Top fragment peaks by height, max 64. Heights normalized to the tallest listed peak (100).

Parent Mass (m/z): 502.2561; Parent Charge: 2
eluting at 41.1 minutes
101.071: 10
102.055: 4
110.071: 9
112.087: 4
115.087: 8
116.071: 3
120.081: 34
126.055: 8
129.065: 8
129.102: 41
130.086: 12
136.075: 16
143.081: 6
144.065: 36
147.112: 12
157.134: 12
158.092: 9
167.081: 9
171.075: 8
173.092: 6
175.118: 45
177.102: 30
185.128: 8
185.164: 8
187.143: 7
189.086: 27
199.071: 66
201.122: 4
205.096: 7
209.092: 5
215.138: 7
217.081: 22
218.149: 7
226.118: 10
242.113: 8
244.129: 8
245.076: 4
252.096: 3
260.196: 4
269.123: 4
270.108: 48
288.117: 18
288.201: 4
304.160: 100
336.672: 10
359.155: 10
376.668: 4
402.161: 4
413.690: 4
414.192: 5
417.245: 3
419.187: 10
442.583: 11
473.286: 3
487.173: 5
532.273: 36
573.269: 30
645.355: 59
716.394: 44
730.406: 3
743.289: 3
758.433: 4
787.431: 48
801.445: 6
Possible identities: {"DTAALIDER": "near certain"}
Molecular formula: C41H70N12O17 | Error: -0.5 ppm | Matched intensity: 61% | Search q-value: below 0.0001 | Observed mass: 1002.498 Da | Order not fixed by the main ion series: D1-T2
Marked peaks:
102.06: imm(E)
112.09: imm(R-NH3)
115.09: AA-CO internal
143.08: AA internal
157.13: AL-CO internal
158.09: y1-NH3
173.09: TA internal
175.12: y1
185.13: AL internal
189.09: a2
199.07: b2-H2O
217.08: b2
226.12: TAA-H2O internal
244.13: TAA internal
245.08: DE internal
270.11: b3-H2O
288.12: b3
304.16: y2
359.16: b4
402.16: y3-NH3
419.19: y3
532.27: y4
645.36: y5
716.39: y6
787.43: y7

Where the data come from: The sample: material: cell pellet. Digest: trypsin. The peptides were measured on Q Exactive.